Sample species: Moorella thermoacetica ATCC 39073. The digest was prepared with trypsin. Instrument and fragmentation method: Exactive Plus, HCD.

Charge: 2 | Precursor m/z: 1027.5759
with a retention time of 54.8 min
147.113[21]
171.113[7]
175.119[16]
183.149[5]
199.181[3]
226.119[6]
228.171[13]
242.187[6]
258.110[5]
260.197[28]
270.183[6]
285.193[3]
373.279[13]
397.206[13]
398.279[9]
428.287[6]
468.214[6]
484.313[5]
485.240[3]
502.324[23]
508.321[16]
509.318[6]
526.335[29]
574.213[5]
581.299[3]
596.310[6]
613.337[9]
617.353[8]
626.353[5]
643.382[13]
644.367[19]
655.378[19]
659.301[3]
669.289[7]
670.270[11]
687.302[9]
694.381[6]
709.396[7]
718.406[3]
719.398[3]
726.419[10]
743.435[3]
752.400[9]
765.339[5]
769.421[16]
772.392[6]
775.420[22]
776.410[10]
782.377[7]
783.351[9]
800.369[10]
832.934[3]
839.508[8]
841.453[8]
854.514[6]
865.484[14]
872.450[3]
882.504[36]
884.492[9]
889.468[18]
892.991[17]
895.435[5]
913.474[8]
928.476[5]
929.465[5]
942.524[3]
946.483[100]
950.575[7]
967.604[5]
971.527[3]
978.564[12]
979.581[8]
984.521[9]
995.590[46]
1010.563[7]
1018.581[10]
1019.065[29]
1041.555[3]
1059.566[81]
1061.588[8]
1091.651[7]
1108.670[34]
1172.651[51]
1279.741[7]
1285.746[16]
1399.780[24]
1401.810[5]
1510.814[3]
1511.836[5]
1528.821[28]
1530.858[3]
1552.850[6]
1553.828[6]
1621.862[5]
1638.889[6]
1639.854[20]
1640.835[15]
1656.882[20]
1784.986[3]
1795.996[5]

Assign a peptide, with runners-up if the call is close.
1. LGVKQENLIIGNGTDEILK (0.99)

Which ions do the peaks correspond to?
y(1) at 147.113, b(2) at 171.113, int VK at 228.171, a(3) at 242.187, int QE at 258.110, y(2) at 260.197, b(3) at 270.183, int GVK at 285.193, y(3) at 373.279, b(4) at 398.279, y(4)-H2O at 484.313, int QENL at 485.240, y(4) at 502.324, b(5)-H2O at 508.321, b(5) at 526.335, y(5) at 617.353, y(12)++ at 643.382, b(6) at 655.378, y(6) at 718.406, b(14)++ at 719.398, b(7)-NH3 at 752.400, b(7) at 769.421, y(7) at 775.420, b(16)-NH3++ at 832.934, b(16)++ at 841.453, a(8) at 854.514, b(8)-NH3 at 865.484, b(8) at 882.504, y(16)-NH3++ at 884.492, y(8) at 889.468, y(16)++ at 892.991, y(9)-H2O at 928.476, y(9)-NH3 at 929.465, y(17)++ at 942.524, y(9) at 946.483, b(9)-NH3 at 978.564, b(9) at 995.590, precursor-H2O++ at 1018.581, precursor-NH3++ at 1019.065, y(10)-H2O at 1041.555, y(10) at 1059.566, b(10)-NH3 at 1091.651, b(10) at 1108.670, y(11) at 1172.651, b(12) at 1279.741, y(12) at 1285.746, y(13) at 1399.780, y(14)-H2O at 1510.814, y(14) at 1528.821, b(15) at 1552.850, y(15)-H2O at 1638.889, y(15)-NH3 at 1639.854, y(15) at 1656.882, y(16) at 1784.986

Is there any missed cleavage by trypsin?
It contains 1, located after K4.

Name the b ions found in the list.
b2, b3, b4, b5, b6, b7, b8, b9, b10, b12, b14, b15 and b16.

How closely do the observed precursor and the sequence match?
Computed m/z 1027.5782, giving -2.3 ppm error.